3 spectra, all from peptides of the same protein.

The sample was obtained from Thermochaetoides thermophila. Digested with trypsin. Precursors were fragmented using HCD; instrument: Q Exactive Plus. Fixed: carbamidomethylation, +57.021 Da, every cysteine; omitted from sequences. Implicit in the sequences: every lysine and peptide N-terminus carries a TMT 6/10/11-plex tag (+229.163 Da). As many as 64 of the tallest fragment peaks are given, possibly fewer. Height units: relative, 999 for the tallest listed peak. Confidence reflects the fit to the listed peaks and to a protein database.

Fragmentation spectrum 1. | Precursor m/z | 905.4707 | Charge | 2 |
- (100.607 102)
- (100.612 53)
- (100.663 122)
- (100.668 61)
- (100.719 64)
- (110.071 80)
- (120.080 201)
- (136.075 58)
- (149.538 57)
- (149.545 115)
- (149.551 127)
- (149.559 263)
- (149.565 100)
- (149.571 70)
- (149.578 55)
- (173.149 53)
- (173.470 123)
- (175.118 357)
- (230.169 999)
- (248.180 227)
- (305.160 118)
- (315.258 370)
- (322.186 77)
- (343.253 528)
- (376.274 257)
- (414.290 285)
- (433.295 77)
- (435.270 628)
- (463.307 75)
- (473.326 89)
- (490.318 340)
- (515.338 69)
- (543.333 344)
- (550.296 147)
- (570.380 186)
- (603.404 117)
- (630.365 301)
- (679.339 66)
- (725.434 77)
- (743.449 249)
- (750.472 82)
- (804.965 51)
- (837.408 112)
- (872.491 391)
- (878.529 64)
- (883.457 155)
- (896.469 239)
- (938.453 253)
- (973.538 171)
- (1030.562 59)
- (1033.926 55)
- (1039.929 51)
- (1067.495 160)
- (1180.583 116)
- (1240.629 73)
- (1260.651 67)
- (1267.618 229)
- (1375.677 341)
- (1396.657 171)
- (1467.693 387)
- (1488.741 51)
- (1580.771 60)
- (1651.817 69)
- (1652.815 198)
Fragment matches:
- 120.080: F immonium
- 175.118: y1
- 230.169: tag ion
- 305.160: y2-NH3
- 315.258: a1
- 322.186: y2
- 343.253: b1
- 414.290: b2
- 435.270: y3
- 515.338: a3
- 543.333: b3
- 550.296: y4
- 630.365: b4
- 679.339: y5
- 725.434: b5-H2O
- 743.449: b5
- 837.408: y7
- 872.491: b6
- 896.469: precursor-H2O(2+)
- 938.453: y8
- 973.538: b7
- 1030.562: b8
- 1067.495: y9
- 1180.583: y10
- 1260.651: b10
- 1267.618: y11
- 1375.677: b11
- 1396.657: y12
- 1467.693: y13
First choice: IAESIETGTEDIFR [99%]

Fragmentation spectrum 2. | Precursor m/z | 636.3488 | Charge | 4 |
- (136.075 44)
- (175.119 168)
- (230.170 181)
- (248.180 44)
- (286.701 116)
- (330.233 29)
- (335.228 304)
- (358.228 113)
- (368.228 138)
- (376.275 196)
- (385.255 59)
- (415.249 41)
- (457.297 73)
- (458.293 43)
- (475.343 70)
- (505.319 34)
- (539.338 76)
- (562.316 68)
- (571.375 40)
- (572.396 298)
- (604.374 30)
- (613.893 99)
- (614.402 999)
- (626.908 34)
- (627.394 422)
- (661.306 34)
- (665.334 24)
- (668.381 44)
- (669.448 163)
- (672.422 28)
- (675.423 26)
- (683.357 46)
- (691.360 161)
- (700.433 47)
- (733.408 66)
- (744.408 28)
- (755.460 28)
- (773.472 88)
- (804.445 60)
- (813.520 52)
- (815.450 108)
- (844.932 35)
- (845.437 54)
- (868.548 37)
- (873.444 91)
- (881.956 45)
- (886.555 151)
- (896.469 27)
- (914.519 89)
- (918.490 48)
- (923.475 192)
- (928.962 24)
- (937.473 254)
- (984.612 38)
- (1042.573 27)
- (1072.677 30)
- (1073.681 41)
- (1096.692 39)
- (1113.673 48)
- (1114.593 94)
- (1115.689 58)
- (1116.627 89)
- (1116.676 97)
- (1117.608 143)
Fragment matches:
- 136.075: Y immonium
- 230.170: tag ion
- 286.701: y3(2+)
- 335.228: y4(2+)
- 376.275: y1
- 415.249: b2
- 475.343: y2
- 562.316: b3
- 572.396: y3
- 669.448: y4
- 683.357: b9(2+)
- 691.360: b4
- 804.445: b5
- 844.932: b12(2+)
- 845.437: b12(2+) isotope
- 873.444: b13(2+)
- 918.490: b6
- 928.962: b14-NH3(2+)
- 937.473: b14(2+)
First choice: ANFELNYQRPPEGQPPVK [99%]

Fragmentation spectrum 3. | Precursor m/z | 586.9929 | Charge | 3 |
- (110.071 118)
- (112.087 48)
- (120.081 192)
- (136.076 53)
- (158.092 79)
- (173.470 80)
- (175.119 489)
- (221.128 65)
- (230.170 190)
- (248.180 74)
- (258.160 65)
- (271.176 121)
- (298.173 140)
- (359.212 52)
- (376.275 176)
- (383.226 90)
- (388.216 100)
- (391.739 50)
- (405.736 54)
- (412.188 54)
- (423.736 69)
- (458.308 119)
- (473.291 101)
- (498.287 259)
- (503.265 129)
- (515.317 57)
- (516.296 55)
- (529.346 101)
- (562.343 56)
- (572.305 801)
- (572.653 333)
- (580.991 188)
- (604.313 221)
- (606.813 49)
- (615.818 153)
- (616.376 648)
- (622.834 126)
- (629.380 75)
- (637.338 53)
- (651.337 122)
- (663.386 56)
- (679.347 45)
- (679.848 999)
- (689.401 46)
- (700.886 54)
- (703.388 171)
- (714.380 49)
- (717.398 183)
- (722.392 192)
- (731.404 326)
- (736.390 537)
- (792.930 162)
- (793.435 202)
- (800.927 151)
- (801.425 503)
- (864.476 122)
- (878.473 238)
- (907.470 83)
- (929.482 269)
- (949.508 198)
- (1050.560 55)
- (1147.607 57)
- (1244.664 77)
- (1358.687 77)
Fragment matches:
- 112.087: R-NH3 immonium
- 120.081: F immonium
- 158.092: y1-NH3
- 175.119: y1
- 230.170: tag ion
- 258.160: b2(2+)
- 271.176: y2-NH3
- 298.173: b3-NH3(2+)
- 359.212: b1
- 405.736: b5(2+)
- 458.308: y4
- 498.287: b2-NH3
- 515.317: b2
- 529.346: y5
- 572.305: b8(2+)
- 580.991: precursor-H2O(3+)
- 606.813: b9-H2O(2+)
- 615.818: b9(2+)
- 616.376: y6
- 622.834: y12(2+)
- 651.337: b10(2+)
- 679.848: b11(2+)
- 700.886: y13(2+)
- 714.380: y7-NH3
- 731.404: y7
- 736.390: b12(2+)
- 792.930: b13(2+)
- 793.435: b5-NH3
- 864.476: b6-NH3
- 878.473: y8
- 949.508: y9
- 1050.560: y10
- 1147.607: y11
- 1244.664: y12
- 1358.687: b11
First choice: ERPPTAFDSAGLLR [99%]

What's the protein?
General negative regulator of transcription subunit 1 (CTHT_0042750, G0SAL9, Chaetomium thermophilum).